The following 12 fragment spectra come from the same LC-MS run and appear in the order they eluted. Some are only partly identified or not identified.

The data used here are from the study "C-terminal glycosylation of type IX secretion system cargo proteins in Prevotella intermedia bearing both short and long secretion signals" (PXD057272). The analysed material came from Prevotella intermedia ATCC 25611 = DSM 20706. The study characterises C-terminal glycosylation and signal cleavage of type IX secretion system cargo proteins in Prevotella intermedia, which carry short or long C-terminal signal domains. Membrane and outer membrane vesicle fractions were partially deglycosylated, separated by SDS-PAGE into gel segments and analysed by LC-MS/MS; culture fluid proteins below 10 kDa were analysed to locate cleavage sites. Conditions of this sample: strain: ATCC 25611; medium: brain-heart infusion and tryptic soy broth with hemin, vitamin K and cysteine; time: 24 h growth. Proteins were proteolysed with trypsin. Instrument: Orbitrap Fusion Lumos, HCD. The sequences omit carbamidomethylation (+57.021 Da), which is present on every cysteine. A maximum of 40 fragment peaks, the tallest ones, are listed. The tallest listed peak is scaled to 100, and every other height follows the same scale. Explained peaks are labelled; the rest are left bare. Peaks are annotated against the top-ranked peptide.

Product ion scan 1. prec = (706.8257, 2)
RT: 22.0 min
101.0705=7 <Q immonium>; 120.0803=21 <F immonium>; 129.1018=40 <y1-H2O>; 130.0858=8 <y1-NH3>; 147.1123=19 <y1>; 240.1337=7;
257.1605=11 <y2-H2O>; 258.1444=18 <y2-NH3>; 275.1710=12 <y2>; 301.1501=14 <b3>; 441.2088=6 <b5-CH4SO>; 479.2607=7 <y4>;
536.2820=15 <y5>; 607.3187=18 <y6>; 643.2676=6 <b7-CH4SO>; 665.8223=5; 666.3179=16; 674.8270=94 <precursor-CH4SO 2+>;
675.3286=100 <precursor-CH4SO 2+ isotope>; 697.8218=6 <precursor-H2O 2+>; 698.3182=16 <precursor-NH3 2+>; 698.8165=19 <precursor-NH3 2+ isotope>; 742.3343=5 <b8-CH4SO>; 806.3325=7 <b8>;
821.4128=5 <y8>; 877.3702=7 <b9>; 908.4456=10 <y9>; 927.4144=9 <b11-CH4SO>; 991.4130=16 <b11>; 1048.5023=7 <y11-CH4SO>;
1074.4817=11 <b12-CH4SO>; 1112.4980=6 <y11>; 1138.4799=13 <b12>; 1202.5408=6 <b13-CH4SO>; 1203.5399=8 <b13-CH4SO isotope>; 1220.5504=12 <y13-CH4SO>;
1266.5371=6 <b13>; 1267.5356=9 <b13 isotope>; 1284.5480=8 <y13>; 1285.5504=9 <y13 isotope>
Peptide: KGDGM(+15.99)SDVAGGFQK (99%)
Mass error: -2.4 ppm | Order taken from the database: G2-D3, G4-M5, D7-V8

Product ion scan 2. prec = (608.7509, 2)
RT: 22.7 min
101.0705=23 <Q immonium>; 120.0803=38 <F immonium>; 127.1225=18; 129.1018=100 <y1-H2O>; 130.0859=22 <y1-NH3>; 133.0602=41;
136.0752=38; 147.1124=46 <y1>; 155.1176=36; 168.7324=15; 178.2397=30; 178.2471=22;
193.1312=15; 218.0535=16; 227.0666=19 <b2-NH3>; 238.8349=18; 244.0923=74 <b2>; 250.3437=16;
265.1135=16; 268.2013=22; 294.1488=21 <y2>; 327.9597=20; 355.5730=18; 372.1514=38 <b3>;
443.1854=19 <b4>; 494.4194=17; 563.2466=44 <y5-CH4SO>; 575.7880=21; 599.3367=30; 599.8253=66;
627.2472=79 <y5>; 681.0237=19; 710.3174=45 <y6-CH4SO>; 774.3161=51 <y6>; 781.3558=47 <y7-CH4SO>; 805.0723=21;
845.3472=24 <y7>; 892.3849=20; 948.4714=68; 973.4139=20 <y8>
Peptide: DQQAFDAM(+15.99)M(+15.99)K (99%)
Mass error: -2.3 ppm | Order taken from the database: D1-Q2, D6-M8

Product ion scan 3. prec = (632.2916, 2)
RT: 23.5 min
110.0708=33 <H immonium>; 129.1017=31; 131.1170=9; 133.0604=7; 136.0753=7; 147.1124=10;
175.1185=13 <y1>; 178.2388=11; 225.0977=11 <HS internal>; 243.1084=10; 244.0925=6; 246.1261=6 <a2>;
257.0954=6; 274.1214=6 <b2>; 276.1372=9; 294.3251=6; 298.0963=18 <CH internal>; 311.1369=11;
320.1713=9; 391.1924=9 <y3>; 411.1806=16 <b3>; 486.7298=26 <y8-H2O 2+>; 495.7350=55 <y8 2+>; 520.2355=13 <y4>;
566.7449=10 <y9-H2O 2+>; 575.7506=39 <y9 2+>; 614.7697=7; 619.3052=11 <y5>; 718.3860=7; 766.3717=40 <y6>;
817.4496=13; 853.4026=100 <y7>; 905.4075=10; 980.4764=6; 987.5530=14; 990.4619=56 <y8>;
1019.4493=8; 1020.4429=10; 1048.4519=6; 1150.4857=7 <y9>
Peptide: ICHSFVESER (99%)
Mass error: -2.2 ppm | Order taken from the database: S8-E9

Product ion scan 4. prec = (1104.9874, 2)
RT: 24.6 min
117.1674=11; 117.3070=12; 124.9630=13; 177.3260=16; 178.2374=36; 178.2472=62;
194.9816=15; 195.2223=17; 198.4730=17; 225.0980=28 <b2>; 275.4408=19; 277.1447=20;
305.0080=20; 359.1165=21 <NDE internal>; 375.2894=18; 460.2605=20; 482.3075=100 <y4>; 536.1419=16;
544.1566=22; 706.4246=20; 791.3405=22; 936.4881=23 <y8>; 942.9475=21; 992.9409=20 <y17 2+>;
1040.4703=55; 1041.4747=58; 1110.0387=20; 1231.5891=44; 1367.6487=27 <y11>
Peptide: SHTSNDEAHYMSTHEPPIR (60%)

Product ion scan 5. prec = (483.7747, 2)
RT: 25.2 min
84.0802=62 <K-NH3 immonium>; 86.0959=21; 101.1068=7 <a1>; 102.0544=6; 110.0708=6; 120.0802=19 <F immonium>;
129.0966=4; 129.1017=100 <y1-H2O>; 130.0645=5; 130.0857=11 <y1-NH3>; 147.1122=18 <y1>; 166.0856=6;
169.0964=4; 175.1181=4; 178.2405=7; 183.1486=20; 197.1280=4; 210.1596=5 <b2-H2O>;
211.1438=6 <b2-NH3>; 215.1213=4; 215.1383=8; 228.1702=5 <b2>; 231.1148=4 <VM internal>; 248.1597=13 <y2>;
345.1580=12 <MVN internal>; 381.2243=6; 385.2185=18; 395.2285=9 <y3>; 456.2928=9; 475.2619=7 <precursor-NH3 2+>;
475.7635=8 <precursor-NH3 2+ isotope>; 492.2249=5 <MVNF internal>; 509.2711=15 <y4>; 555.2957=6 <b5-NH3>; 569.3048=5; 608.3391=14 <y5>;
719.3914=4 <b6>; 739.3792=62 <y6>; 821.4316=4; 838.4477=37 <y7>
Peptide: KVMVNFTK (99%)
Mass error: -2.0 ppm | Order taken from the database: none

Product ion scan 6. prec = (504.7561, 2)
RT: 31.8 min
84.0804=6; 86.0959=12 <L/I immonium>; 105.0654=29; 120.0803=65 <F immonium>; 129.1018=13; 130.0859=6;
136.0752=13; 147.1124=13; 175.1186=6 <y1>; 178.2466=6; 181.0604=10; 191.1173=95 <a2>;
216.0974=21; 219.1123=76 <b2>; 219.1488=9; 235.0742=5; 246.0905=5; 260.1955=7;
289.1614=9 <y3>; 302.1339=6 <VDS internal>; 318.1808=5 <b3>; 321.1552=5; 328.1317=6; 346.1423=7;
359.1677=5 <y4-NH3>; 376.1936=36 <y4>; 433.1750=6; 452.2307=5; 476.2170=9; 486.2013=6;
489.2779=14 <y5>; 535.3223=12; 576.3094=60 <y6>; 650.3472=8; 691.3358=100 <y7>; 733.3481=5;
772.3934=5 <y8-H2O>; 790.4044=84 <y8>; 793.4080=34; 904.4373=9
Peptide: AFVDSISGGR (99%)
Mass error: -5.9 ppm | Order taken from the database: A1-F2

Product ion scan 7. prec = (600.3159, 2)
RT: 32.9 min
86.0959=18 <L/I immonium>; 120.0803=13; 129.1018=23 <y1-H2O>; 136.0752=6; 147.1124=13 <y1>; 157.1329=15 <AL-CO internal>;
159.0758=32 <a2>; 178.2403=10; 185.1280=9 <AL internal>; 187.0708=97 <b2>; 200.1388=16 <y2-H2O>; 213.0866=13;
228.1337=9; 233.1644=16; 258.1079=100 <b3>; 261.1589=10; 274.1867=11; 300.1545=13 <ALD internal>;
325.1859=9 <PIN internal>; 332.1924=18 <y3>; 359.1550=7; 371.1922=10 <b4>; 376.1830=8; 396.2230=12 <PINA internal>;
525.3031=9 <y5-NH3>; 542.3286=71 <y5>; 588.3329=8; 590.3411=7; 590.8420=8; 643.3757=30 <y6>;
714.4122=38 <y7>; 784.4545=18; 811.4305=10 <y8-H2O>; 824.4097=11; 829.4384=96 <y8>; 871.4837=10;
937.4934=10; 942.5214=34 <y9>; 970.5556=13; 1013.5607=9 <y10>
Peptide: DAALDATPINAK (99%)
Mass error: -1.8 ppm | Order taken from the database: D1-A2, P8-I9, N10-A11
Probably mixed in: QVVSPVLVNDK (2+), giving b2 228.1337, y3 376.1830, y5 588.3329, y7 784.4545, y8 871.4837, y9 970.5556

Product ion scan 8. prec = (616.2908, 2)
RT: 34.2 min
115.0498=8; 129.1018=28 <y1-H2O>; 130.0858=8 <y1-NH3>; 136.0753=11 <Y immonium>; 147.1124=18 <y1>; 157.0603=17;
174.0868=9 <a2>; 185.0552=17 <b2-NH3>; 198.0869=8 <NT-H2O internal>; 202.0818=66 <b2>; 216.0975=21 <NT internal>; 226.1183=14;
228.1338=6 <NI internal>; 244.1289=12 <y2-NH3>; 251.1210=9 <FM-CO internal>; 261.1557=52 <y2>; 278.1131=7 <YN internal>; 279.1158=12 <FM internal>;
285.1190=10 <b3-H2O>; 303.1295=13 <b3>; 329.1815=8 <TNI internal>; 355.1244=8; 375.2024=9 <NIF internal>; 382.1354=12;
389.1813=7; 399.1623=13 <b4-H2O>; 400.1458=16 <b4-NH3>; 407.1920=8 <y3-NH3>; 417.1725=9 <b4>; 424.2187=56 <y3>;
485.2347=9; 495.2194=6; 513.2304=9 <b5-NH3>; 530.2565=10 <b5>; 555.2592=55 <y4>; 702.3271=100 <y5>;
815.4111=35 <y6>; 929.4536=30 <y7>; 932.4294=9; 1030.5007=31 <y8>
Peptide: SNTNIFMYNK (99%)
Mass error: -2.6 ppm | Order taken from the database: S1-N2

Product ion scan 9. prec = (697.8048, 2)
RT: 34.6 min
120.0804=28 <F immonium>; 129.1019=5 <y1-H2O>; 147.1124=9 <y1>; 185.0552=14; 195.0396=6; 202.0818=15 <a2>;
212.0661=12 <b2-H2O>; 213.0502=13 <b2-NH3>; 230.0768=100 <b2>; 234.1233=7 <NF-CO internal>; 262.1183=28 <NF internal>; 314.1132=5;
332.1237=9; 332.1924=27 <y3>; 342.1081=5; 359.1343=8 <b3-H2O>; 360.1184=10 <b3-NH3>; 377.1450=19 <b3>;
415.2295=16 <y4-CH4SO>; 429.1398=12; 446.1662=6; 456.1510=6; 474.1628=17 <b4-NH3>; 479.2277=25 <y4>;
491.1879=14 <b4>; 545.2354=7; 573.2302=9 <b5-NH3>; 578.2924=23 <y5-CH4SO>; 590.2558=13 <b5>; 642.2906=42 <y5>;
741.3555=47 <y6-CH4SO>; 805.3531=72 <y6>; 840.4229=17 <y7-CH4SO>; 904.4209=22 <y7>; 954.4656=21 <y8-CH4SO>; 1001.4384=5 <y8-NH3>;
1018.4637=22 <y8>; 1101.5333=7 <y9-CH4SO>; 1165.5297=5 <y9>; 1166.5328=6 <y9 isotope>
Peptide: DNFNVYYM(+15.99)GQK (99%)
Mass error: -1.6 ppm | Order taken from the database: D1-N2, G9-Q10

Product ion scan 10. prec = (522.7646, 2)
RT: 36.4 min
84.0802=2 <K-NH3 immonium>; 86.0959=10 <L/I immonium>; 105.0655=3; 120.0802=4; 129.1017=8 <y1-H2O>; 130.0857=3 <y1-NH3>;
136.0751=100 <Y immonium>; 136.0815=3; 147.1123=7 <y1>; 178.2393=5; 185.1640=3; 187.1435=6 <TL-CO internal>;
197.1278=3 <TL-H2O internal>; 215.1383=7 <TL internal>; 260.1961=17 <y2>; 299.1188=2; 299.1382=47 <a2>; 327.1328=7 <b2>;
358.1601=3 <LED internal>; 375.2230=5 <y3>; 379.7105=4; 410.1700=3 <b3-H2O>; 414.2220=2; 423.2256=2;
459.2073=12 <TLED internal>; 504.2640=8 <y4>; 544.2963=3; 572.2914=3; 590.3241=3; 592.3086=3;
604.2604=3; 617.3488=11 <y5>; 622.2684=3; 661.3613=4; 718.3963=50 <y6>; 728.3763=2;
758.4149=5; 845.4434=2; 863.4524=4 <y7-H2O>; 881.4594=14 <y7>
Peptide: YYTLEDIK (99%)
Mass error: -2.8 ppm | Order taken from the database: none

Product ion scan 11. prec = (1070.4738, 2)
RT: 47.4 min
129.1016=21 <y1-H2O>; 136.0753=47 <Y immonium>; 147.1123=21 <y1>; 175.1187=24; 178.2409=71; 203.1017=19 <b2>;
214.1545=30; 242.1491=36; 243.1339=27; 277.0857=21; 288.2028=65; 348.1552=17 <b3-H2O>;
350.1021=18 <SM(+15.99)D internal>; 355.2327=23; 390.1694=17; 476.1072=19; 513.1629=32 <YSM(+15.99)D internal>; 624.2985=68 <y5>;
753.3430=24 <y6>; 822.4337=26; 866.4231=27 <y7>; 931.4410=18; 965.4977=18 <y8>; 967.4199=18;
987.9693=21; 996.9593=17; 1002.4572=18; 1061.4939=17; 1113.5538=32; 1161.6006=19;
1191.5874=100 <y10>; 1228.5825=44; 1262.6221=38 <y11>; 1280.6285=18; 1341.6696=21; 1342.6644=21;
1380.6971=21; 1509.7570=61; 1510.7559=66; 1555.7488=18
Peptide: TTYSM(+15.99)DYAPEVLESFENK (90%)
Mass error: -1.1 ppm | Order taken from the database: Y3-Y7, P9-E10, S14-N17

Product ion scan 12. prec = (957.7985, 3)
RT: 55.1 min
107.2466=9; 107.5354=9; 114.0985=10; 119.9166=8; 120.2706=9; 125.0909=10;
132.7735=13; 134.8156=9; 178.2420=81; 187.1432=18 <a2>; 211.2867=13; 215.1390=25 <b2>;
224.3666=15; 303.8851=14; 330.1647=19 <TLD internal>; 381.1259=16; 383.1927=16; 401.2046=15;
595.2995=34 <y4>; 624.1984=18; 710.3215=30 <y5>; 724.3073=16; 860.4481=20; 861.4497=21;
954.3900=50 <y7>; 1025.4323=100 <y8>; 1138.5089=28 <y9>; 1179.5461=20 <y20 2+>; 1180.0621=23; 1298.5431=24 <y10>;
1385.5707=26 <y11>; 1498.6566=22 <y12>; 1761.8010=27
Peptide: ITLDAPGTDKVYVLSCIAEDDSWFR (90%)
Mass error: -2.1 ppm | Order taken from the database: I1-T2, L3-A5, P6-V13, E19-D20, S22-R25